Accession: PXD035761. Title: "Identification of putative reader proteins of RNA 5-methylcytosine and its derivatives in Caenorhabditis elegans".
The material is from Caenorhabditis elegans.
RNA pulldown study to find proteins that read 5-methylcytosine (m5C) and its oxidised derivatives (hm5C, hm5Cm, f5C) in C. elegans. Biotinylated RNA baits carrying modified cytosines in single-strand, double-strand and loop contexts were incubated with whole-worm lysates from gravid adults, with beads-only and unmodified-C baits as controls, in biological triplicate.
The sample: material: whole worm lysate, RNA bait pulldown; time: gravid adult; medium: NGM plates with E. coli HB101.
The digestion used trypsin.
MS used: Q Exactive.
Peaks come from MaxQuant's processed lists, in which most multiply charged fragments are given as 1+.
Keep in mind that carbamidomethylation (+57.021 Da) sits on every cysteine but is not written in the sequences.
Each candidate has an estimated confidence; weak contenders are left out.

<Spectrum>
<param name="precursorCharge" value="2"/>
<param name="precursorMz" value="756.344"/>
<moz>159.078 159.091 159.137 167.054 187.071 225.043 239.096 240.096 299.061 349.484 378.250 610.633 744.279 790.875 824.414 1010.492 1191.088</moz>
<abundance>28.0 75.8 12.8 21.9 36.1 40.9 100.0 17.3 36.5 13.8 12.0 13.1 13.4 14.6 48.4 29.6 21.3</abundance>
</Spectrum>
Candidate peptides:
* DAEWWDINTFSK, 90%
Mods: none
Calculated mass: 1510.6729 Da
Share of listed intensity explained: 41%
From protein: KRR1 small subunit processome component (krr-1, O16311)
Residues: 41-52
Order not fixed by the main ion series: D1-A2, E3-W4, D6-K12
Fragment assignments:
ion	m/z
y7	824.41
y8	1010.49
b2	187.07
a2	159.08
W immonium	159.09